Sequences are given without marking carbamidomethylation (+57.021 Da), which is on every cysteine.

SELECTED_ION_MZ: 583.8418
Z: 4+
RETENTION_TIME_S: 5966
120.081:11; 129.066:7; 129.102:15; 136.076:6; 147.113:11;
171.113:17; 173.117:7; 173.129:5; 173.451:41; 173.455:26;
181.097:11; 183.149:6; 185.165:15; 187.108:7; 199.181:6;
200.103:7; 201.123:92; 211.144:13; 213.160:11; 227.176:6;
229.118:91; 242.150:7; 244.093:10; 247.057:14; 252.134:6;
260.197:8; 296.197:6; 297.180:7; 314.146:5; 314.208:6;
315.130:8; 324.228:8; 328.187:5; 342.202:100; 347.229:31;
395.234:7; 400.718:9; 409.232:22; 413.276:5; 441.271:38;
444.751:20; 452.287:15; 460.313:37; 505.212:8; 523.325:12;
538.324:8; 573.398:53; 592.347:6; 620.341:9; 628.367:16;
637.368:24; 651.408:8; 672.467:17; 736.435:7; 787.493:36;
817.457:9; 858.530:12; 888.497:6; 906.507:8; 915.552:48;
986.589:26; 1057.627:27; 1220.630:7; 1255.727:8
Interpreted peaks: y1 +K 147.113; y2 +L 260.197; y3 +S 347.229; y4 +L 460.313; y5 +I 573.398; y6 +V 672.467; y7 +D 787.493; y8 +A 858.530; y9 +G 915.552; y10 +A 986.589; y11 +A 1057.627; y13 +PT 1255.727; y13^2 628.367; b2 +DL 229.118; b3 +L 342.202; b4 +V 441.271; b5 +P 538.324; b6 +L 651.408; y1-H2O 129.102; a2 201.123; a3 314.208; a4 413.276; internal AG 129.066; internal PL-CO 183.149; internal LV-CO 185.165; internal LL-CO 199.181; internal QA 200.103; internal PL 211.144; internal LV 213.160; internal LL 227.176; internal LQ 242.150; internal GAD 244.093; internal QAN 314.146; internal AGAD 315.130; internal PLL 324.228; internal DVI 328.187; internal PLLQ 452.287; internal PLLQA 523.325; internal PLLQAN 637.368
Assignment: DLLVPLLQANPTAAGADVILSLK - very high
Modifications: none | Calculated mass: 2331.3413 Da | Explained intensity: 75% | Cleavages seen: 17 of 22 | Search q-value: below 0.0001 | From protein: Pyruvate-ferredoxin/flavodoxin oxidoreductase (por, A0AA86AQI5) | Position in protein: 935-957 | Organism: Sulfurospirillum multivorans | Observed mass: 2331.338 Da | Residues the ladder does not order: D1-L2, L7-N10, P11-T12

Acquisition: Species in the dataset: Sulfurospirillum multivorans and Sulfurospirillum cavolei NBRC 109482. Sample conditions: material: cells; extract: crude extract, short SDS gel cleanup. Digestion of the proteins employed trypsin. The spectra come from Orbitrap Fusion, and fragmentation was by HCD.